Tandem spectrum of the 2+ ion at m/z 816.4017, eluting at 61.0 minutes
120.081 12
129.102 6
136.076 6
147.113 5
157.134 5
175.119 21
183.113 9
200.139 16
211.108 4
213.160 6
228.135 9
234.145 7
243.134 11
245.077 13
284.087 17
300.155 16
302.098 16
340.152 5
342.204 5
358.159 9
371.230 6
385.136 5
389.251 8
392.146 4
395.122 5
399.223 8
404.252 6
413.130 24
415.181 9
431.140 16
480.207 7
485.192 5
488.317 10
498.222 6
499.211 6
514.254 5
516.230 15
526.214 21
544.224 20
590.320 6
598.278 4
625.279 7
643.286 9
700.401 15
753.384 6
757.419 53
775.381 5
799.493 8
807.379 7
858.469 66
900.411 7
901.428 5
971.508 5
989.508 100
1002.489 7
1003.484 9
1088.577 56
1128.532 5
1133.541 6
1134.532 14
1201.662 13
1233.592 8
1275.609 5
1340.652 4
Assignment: EGDELVMTGPDVTIR
ID confidence: confident
Modified residues: none
Mass error: +1.0 ppm
Bonds covered: 10 of 14
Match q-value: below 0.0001
Species: Paracoccus denitrificans
Order not shown by the fragments: E1-D3, P10-D11, T13-I14
Marked peaks: {"175.119": "y1", "213.160": "internal-LV", "243.134": "internal-EL", "245.077": "internal-DE", "284.087": "b3-H2O", "302.098": "b3", "340.152": "internal-DEL-H2O", "342.204": "internal-ELV", "358.159": "internal-DEL", "389.251": "y3", "413.130": "b4-H2O", "415.181": "internal-GDEL", "431.140": "b4", "488.317": "y4", "516.230": "a5", "526.214": "b5-H2O", "544.224": "b5", "625.279": "b6-H2O", "700.401": "y6", "757.419": "y7", "858.469": "y8", "989.508": "y9", "1088.577": "y10", "1201.662": "y11"}

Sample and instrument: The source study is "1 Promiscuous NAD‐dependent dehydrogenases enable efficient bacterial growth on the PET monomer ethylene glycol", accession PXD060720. The sample was prepared from Paracoccus denitrificans SD1. Sample conditions: material: cells. The proteins were cleaved with trypsin. Setup: Orbitrap Exploris 480, HCD.